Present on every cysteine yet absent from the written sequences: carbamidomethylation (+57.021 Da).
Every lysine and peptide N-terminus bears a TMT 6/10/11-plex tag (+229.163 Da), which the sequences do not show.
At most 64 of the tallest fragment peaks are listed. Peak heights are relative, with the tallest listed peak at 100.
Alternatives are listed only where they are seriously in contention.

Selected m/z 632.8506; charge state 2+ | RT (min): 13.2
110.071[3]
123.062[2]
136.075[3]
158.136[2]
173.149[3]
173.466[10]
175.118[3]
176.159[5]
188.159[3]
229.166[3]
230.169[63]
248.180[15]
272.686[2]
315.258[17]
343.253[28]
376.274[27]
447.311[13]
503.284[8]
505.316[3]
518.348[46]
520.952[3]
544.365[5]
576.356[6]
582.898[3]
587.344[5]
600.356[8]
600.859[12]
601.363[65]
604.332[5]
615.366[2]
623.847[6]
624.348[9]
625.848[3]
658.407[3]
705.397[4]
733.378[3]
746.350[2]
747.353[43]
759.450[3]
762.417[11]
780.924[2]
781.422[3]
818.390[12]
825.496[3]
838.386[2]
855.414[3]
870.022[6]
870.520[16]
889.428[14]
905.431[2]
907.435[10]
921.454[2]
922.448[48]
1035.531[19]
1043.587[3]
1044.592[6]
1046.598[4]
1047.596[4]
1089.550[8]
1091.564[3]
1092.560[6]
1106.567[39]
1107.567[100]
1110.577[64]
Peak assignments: 376.274 [y_1+]; 447.311 [y_2+]; 518.348 [y_3+]; 762.417 [y_5+]; 922.448 [y_6+]; 343.253 [b_1+]; 503.284 [b_2+]; 747.353 [b_4+]; 818.390 [b_5+]; 889.428 [b_6+]; 615.366 [y_4-H2O+]; 315.258 [a_1+]; 604.332 [a_3+]; 623.847 [prec-H2O++]; 230.169 [whole tag]
Best hit: ICEDAAK 98%
Molecular formula: C48[13C]8H95N11[15N]2O17S
Theoretical neutral mass: 1263.6899 Da
Protein: THUMP domain-containing protein (CTHT_0048500, G0SB11)
Protein's organism: Chaetomium thermophilum
Precursor neutral mass: 1263.687 Da
Residues whose order the peaks leave open: E3-D4

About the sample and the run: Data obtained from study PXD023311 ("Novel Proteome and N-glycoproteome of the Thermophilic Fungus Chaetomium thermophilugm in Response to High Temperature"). The biological material was derived from Thermochaetoides thermophila. Conditions of this sample: strain: CGMCC 3.17990; material: mycelium; medium: CCM medium; time: 3 days growth; temperature: 30, 50 and 55 °C mixed in one TMT set; fraction: 8. Protein cleavage by trypsin. Fragmentation by HCD; spectra measured on Q Exactive Plus.